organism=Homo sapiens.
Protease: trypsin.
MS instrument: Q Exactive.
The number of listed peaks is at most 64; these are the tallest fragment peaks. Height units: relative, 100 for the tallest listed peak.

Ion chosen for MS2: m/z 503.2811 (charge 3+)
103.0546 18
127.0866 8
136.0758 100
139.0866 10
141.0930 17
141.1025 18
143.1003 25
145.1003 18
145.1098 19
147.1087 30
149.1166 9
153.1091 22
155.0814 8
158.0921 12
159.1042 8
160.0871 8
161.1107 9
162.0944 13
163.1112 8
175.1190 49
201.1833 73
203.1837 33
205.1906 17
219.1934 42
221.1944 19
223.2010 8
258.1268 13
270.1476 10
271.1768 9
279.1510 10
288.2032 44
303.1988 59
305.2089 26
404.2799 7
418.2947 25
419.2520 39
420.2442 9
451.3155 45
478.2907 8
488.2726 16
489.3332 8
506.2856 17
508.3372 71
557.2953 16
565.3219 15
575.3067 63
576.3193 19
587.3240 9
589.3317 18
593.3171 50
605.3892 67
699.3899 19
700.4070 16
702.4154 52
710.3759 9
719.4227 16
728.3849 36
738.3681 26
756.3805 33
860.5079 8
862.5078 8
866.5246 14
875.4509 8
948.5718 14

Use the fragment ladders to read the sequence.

Since the precursor at m/z 503.2811 has charge 3+, its neutral mass is 1506.821 Da.

Start at 19.018 (water plus a proton) and follow the y series from the C-terminus:
y1 451.3155: +432.2977 = K(+304.21)
y2 508.3372: +57.0217 = G
y3 605.3892: +97.0520 = P
Last y ion to MH+: 902.44 = a gap, left open

Here is the b series, read from the N-terminus and starting from a proton (1.007):
b1 419.2520: +418.2447 = N with the terminal +304.21
b2 506.2856: +87.0336 = S
b3 593.3171: +87.0315 = S
b4 756.3805: +163.0634 = Y

Joining the ladders at b 756.3805 and y 605.3892: 147.07 = F

Peptide: (itraq8)-NSSYFPGK(itraq8) | calculated mass: 1506.829 Da.

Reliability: firm
Peak labels:
- 136.08: Y immonium
- 508.34: y2
- 605.39: y3
- 575.31: b3-H2O
- 303.20: y3++
- 593.32: b3
- 451.32: y1
- 419.25: b1
- 728.38: a4
- 756.38: b4
- 738.37: b4-H2O
- 305.21: whole tag
- 506.29: b2
- 488.27: b2-H2O
- 565.32: a3
- 478.29: a2